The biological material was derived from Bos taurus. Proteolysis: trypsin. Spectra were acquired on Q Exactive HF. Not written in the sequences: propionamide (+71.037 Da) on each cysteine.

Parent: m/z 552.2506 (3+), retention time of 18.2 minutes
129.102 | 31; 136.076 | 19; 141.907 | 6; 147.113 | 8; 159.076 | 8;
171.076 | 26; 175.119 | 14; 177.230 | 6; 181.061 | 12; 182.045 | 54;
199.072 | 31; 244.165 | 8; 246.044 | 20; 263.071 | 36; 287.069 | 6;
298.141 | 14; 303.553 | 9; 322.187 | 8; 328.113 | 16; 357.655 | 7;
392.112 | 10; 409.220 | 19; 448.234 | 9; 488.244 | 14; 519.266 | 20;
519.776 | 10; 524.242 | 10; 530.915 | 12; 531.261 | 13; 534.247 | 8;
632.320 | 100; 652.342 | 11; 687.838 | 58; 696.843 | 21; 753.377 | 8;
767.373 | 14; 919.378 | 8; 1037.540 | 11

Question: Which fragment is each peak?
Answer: 175.119 (y1), 322.187 (y2), 409.220 (y3), 524.242 (y4), 652.342 (y5), 767.373 (y6), 448.234 (y7²⁺), 1037.540 (y9), 632.320 (y11²⁺), 696.843 (y12²⁺), 263.071 (b2), 392.112 (b3), 687.838 (y12-H2O²⁺), 199.072 (b2-CH4SO), 328.113 (b3-CH4SO), 530.915 (parent-CH4SO³⁺), 298.141 (internal PEA)

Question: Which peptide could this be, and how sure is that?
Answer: DM[Oxidation]EPEAAKDKDSFR
Confidence: firm, 99%

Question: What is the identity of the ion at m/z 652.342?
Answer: Ion: y5. m/z: 652.342. Corresponds to the last 5 residues (KDSFR), charge 1+.

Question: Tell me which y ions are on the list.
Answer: y1, y2, y3, y4, y5, y6, y7, y9, y11 and y12.